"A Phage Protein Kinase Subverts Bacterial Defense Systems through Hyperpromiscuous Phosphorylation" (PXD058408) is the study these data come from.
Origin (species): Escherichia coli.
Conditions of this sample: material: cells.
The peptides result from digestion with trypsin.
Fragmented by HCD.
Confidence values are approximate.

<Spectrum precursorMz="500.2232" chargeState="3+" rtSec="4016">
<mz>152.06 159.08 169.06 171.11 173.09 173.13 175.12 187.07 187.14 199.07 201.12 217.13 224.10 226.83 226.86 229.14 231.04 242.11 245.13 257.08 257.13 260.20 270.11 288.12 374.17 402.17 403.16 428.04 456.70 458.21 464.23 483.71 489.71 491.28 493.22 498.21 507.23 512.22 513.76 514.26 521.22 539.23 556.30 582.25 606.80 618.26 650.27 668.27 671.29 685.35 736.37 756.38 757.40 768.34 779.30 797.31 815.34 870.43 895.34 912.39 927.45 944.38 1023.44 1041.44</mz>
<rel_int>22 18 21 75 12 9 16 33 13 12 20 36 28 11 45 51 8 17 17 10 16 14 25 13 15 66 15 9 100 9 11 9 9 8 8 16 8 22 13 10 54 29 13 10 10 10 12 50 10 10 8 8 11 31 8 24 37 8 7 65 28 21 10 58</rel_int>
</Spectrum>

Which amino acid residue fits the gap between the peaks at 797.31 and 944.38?
Observed 147.07, residue mass 147.07, matched to phenylalanine (F).

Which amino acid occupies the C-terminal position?
Lysine (K).

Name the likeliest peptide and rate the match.
AVEGTPFEC(+305.07)LK (probable)

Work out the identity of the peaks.
171.11 → b2
260.20 → y2
270.11 → int(EGT-H2O)
288.12 → int(EGT)
374.17 → int(PFE)
512.22 → y6-H2O(2+)
521.22 → y6(2+)
668.27 → y3
779.30 → y4-H2O
797.31 → y4
944.38 → y5
1041.44 → y6

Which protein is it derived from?
Large ribosomal subunit protein uL10 (rplJ, P0A7J5), residues 63 to 73.

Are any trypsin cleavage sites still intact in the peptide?
There are none.

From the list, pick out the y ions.
y2, y3, y4, y5 and y6.